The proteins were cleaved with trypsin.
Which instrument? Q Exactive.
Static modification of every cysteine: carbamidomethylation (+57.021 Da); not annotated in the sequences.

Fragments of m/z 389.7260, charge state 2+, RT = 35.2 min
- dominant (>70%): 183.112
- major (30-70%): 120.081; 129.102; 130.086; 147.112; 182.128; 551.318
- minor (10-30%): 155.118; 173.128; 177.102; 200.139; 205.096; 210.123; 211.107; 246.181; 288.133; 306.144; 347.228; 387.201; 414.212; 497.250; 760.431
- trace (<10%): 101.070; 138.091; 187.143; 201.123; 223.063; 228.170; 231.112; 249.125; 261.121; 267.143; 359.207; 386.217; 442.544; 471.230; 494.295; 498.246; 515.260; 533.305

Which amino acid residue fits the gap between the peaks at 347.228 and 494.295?
The interval measures 147.067 and matches phenylalanine (F), residue mass 147.068.

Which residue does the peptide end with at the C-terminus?
Lysine, symbol K.

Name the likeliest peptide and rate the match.
QVGFTVK (very strong)

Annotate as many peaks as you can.
y1 (147.112), y2 (246.181), y3 (347.228), y4 (494.295), y5 (551.318), y1-H2O (129.102), y1-NH3 (130.086), y2-H2O (228.170), y5-H2O (533.305), b2-H2O (210.123), b2-NH3 (211.107), b3-H2O (267.143), b4-H2O (414.212), b5-H2O (515.260), a1 (101.070), a2 (200.139), internal TV-CO (173.128), internal GF-CO (177.102), internal TV-H2O (183.112), internal TV (201.123), internal GF (205.096), internal FT-H2O (231.112), internal FT (249.125), internal GFT-H2O (288.133), internal GFT (306.144), imm(F) (120.081)

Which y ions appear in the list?
y1, y2, y3, y4 and y5.

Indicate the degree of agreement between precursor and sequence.
The calculated m/z is 389.7265, so the error is -1.3 ppm.

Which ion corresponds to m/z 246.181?
The signal at m/z 246.181 corresponds to y2, namely the last 2 residues (VK), charge 1+.